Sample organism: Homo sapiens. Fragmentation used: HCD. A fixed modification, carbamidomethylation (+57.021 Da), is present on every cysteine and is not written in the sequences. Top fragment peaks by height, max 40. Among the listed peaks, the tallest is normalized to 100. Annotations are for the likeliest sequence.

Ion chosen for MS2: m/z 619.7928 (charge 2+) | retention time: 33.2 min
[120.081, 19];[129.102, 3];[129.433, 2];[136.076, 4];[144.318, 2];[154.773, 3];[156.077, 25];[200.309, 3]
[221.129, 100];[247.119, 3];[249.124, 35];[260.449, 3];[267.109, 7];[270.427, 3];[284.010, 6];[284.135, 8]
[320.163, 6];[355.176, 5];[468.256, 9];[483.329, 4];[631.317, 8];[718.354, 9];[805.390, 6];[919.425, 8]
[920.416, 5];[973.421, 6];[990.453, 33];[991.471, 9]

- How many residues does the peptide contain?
  11 residues.

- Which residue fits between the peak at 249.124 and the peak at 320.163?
  With a residue mass of 71.037, alanine (A) matches the gap of 71.039.

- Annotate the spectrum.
  156.077: y1 +H | 284.135: y2 +Q | 355.176: y3 +A | 468.256: y4 +L | 631.317: y5 +Y | 718.354: y6 +S | 805.390: y7 +S | 919.425: y8 +N | 990.453: y9 +A | 249.124: b2 +TF | 320.163: b3 +A | 267.109: y2-NH3 | 973.421: y9-NH3 | 221.129: a2 | 120.081: imm. F | 136.076: imm. Y

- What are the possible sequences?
  TFANSSYLAQH
Chance of being right: 99%

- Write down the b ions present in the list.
  b2 and b3.

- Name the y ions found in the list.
  y1, y2, y3, y4, y5, y6, y7, y8 and y9.

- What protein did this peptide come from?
  Zinc finger protein 384 (ZNF384, Q8TF68), residues 264 to 274.